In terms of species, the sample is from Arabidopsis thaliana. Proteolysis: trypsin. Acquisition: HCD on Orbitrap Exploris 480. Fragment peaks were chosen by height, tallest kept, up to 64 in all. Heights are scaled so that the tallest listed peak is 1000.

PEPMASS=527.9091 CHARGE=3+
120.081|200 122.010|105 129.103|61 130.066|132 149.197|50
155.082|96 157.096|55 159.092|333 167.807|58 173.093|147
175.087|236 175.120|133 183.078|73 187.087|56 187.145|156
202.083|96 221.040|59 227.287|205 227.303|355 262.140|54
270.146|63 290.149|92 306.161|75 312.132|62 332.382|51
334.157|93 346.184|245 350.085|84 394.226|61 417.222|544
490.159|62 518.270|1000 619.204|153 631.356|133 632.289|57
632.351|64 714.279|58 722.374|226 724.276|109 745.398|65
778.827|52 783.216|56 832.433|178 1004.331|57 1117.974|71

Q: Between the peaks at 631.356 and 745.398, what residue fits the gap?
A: The distance between the peaks is 114.042, which fits the residue mass of asparagine (N), 114.043.

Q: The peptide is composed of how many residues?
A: The peptide has 14 residues.

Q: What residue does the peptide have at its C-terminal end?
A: Arginine (R)

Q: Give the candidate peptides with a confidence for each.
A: EAC[Methylthio]WTISNITAGNR
Assignment confidence: secure

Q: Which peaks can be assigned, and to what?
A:
y1 +R 175.120
y3 +GN 346.184
y4 +A 417.222
y5 +T 518.270
y6 +I 631.356
y7 +N 745.398
y8 +S 832.433
b3 +EAC[Methylthio] 350.085
b2-H2O 183.078
b5-H2O 619.204
a2 173.093
internal-SN 202.083
internal-AC[Methylthio] 221.040
Imm-W 159.092

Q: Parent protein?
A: Importin subunit alpha-2 (IMPA2, F4JL11), residues 351 to 364; it is shared, with other genes numbering 3.

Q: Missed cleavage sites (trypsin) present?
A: No.

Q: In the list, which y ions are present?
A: y1, y3, y4, y5, y6, y7 and y8.

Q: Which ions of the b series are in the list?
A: b3.